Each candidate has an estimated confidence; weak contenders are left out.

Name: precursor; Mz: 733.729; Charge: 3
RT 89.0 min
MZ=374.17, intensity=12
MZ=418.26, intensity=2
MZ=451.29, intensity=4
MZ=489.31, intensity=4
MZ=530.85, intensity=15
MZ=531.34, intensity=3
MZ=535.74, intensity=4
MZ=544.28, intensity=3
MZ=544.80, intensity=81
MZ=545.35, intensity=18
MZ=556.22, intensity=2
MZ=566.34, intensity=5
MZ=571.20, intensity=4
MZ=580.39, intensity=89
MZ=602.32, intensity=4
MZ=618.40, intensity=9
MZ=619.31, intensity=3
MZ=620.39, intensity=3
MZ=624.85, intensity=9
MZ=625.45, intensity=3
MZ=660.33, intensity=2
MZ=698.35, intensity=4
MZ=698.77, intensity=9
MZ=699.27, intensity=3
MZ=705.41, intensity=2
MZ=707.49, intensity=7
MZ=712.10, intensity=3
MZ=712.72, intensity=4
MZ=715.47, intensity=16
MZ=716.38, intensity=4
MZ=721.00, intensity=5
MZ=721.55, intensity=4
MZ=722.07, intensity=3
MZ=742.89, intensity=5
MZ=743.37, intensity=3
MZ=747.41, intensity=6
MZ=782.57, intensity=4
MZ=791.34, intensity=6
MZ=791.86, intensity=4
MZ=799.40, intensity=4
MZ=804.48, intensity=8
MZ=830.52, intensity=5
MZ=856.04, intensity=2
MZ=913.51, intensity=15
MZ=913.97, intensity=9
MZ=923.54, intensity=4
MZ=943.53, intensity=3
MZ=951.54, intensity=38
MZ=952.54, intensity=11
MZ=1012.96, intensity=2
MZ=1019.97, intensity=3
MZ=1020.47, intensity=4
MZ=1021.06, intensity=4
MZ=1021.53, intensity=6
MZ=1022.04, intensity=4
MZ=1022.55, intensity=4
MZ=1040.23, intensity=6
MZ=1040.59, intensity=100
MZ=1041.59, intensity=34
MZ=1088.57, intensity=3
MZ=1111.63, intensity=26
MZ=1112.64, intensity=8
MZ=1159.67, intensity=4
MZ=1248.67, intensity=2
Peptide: (tmtpro)-LAEEGFHAPLDLIDGAAR - high
Mods: a TMTpro tag on the N-terminus | Formula: C92[13C]7H156N24[15N]2O30 | Calculated monoisotopic mass: 2198.1656 Da | Cleavages seen: 12 of 17 | Neutral mass: 2198.165 Da | Residues whose order the peaks leave open: A2-E3, I13-D14, G15-R18
Assignments:
m/z 374.17: y4
m/z 418.26: b1
m/z 544.80: b7++
m/z 580.39: b8++
m/z 602.32: y6
m/z 618.40: b3
m/z 619.31: b3 isotope
m/z 624.85: y12++
m/z 698.77: y13++
m/z 715.47: y7
m/z 716.38: y7 isotope
m/z 742.89: b11++
m/z 747.41: b4
m/z 799.40: b12++
m/z 804.48: b5
m/z 830.52: y8
m/z 913.51: b14++
m/z 923.54: a6
m/z 943.53: y9
m/z 951.54: b6
m/z 952.54: b6 isotope
m/z 1040.59: y10
m/z 1041.59: y10 isotope
m/z 1088.57: b7
m/z 1111.63: y11
m/z 1112.64: y11 isotope
m/z 1159.67: b8
m/z 1248.67: y12

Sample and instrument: The sample was obtained from Streptomyces formicae. Recorded for this sample: material: whole-cell biomass; medium: SFM agar; time: 5 days growth. For digestion, trypsin was used. Recorded with CID fragmentation (instrument: Orbitrap Eclipse). MS2 resolution: low (0.5 m/z tolerance).